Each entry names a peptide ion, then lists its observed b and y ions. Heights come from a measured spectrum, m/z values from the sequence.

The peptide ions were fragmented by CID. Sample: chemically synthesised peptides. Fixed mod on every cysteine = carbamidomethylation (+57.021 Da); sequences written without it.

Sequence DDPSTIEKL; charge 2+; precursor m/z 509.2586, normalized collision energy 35
231.061 80 b2
260.197 40 y2
389.239 40 y3
394.232 999 y7^2
443.711 30 b8^2
451.745 20 y8^2
502.324 30 y4
603.371 30 y5
629.278 40 b6
690.403 50 y6
758.320 90 b7
787.456 250 y7
886.415 50 b8

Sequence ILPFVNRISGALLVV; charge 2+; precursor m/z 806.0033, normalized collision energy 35
443.323 20 y4
570.365 20 b5
571.381 40 y6
584.846 150 b11^2
641.388 190 b12^2
658.413 40 y7
684.408 70 b6
692.919 759 y13^2
697.930 549 b13^2
747.464 999 b14^2
749.461 30 y14^2
771.497 40 y8
840.509 70 b7
927.599 20 y9
953.593 120 b8
1040.625 100 b9
1041.641 110 y10
1140.710 10 y11
1168.684 60 b11
1281.768 70 b12
1384.831 20 y13
1394.852 30 b13

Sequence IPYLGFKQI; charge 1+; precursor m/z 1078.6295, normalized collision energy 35
374.207 80 b3
388.255 60 y3
487.292 40 b4
535.324 40 y4
544.313 70 b5
592.345 130 y5
691.381 380 b6
705.429 270 y6
819.476 999 b7
868.493 240 y7
947.535 500 b8
965.545 300 y8

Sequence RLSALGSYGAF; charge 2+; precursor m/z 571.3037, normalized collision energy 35
166.086 110 y1
237.123 60 y2
270.192 30 b2
294.145 80 y3
357.224 40 b3
424.735 100 b8^2
428.262 80 b4
453.246 400 b9^2
457.208 210 y4
488.764 999 b10^2
541.346 300 b5
544.240 90 y5
598.367 70 b6
601.262 150 y6
685.399 250 b7
714.346 80 y7
785.383 20 y8
848.462 340 b8
872.415 20 y9
905.484 300 b9
976.521 789 b10

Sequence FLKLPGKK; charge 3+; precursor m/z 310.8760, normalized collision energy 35
147.113 110 y1
195.131 20 b3^2
215.145 310 y4^2
251.673 40 b4^2
261.160 190 b2
271.687 60 y5^2
275.208 110 y2
300.199 140 b5^2
328.710 90 b6^2
332.229 170 y3
335.734 609 y6^2
389.255 170 b3
392.758 999 b7^2
429.282 360 y4
502.339 160 b4
542.366 120 y5

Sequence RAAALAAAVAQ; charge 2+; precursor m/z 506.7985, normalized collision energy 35
147.076 122 y1
218.114 418 y2
242.156 31 b5^2
277.674 10 b6^2
299.183 31 b3
313.193 20 b7^2
317.182 133 y3
348.711 102 b8^2
370.220 31 b4
388.219 163 y4
398.245 601 b9^2
433.764 958 b10^2
459.256 163 y5
483.304 163 b5
530.293 133 y6
554.341 112 b6
625.378 204 b7
643.377 61 y7
696.415 377 b8
714.414 10 y8
785.452 41 y9
795.484 999 b9
866.521 866 b10

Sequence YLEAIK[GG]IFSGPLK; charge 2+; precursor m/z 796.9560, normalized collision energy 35
277.155 140 b2
357.250 70 y3
406.197 100 b3
414.271 270 y4
477.234 250 b4
501.303 350 y5
502.300 120 y8^2
558.842 80 y9^2
590.318 170 b5
594.361 60 y10^2
648.372 629 y6
658.882 290 y11^2
715.424 80 y12^2
761.456 619 y7
832.456 170 b6
945.540 190 b7
1003.594 999 y8
1092.609 180 b8
1116.678 330 y9
1179.641 190 b9
1187.715 360 y10
1236.662 50 b10
1316.757 150 y11
1446.799 90 b12

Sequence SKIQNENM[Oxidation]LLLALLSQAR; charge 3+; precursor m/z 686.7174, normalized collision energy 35
229.142 30 b4^2
246.156 200 y2
286.164 30 b5^2
329.218 20 b3
344.211 20 y6^2
374.215 420 y3
379.730 20 y7^2
436.272 10 y8^2
457.277 30 b4
461.247 859 y4
481.224 30 b8^2
492.814 30 y9^2
537.766 70 b9^2
549.356 30 y10^2
571.320 110 b5
574.331 490 y5
594.308 130 b10^2
622.873 110 y11^2
650.850 200 b11^2
687.415 20 y6
700.362 30 b6
742.911 500 b13^2
744.416 30 y13^2
758.452 240 y7
799.453 999 b14^2
801.438 40 y14^2
814.405 60 b7
842.969 679 b15^2
865.467 30 y15^2
871.536 120 y8
906.998 529 b16^2
922.009 30 y16^2
942.517 260 b17^2
961.441 30 b8
984.620 30 y9
986.056 40 y17^2
1074.525 20 b9
1097.704 20 y10
1187.609 30 b10
1244.740 20 y11
1300.693 20 b11
1371.730 10 b12

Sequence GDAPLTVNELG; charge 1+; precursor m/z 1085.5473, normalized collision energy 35
555.277 10 b6
632.325 40 y6
654.346 200 b7
745.409 10 y7
768.389 50 b8
842.462 340 y8
897.431 240 b9
913.499 110 y9
1010.515 999 b10
1028.526 10 y10

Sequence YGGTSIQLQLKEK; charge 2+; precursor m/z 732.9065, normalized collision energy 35
221.092 30 b2
276.155 160 y2
278.114 50 b3
379.161 70 b4
379.742 20 y6^2
404.250 240 y3
466.193 50 b5
500.314 70 y8^2
517.334 400 y4
543.830 240 y9^2
579.277 60 b6
594.353 260 y10^2
622.864 699 y11^2
645.393 400 y5
651.375 609 y12^2
659.854 50 b12^2
707.336 110 b7
758.477 639 y6
820.420 80 b8
886.536 999 y7
948.479 120 b9
999.620 490 y8
1061.563 160 b10
1086.652 569 y9
1187.699 30 y10
1189.658 140 b11
1244.721 40 y11
1301.742 90 y12
1318.700 240 b12

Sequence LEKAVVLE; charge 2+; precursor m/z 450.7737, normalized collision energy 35
148.060 166 y1
243.134 461 b2
261.145 256 y2
320.705 64 b6^2
329.710 13 y6^2
360.213 77 y3
371.229 64 b3
377.247 141 b7^2
394.232 461 y7^2
442.266 999 b4
530.318 26 y5
541.334 154 b5
640.403 295 b6
658.413 243 y6
753.487 500 b7
787.456 38 y7

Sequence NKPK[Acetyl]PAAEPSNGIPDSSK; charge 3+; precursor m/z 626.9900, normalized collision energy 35
243.145 30 b2
321.177 30 y3
340.198 30 b3
375.219 70 b7^2
409.206 20 y8^2
436.204 20 y4
439.740 280 b8^2
488.267 30 b9^2
501.249 999 y10^2
510.303 70 b4
531.783 20 b10^2
533.257 470 y5
565.770 110 y11^2
588.804 110 b11^2
601.288 30 y12^2
607.356 30 b5
617.315 280 b12^2
636.807 10 y13^2
646.341 40 y6
673.857 280 b13^2
678.393 30 b6
685.333 80 y14^2
703.362 90 y7
722.383 20 b14^2
749.430 110 b7
770.386 10 y15^2
779.897 30 b15^2
817.405 60 y8
818.912 170 y16^2
823.413 20 b16^2
878.473 549 b8
904.437 30 y9
975.526 10 b9
1001.490 210 y10
1062.558 10 b10
1130.532 30 y11

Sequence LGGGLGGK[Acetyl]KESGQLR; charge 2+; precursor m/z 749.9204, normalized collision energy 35
228.134 20 b3
285.156 150 b4
288.203 50 y2
341.698 30 b8^2
398.240 70 b5
409.230 20 y7^2
416.262 50 y3
455.261 40 b6
473.283 200 y4
494.283 150 y8^2
512.283 40 b7
522.793 80 y9^2
542.293 70 b12^2
551.304 509 y10^2
560.315 779 y5
607.846 250 y11^2
636.357 380 y12^2
662.865 20 b14^2
664.868 949 y13^2
682.388 140 b8
689.358 859 y6
693.378 799 y14^2
810.483 120 b9
817.453 829 y7
939.526 220 b10
987.558 200 y8
1026.558 110 b11
1044.580 490 y9
1083.579 50 b12
1101.601 999 y10
1211.638 80 b13
1214.685 30 y11
1271.707 20 y12
1324.722 160 b14
1328.728 10 y13
1385.750 10 y14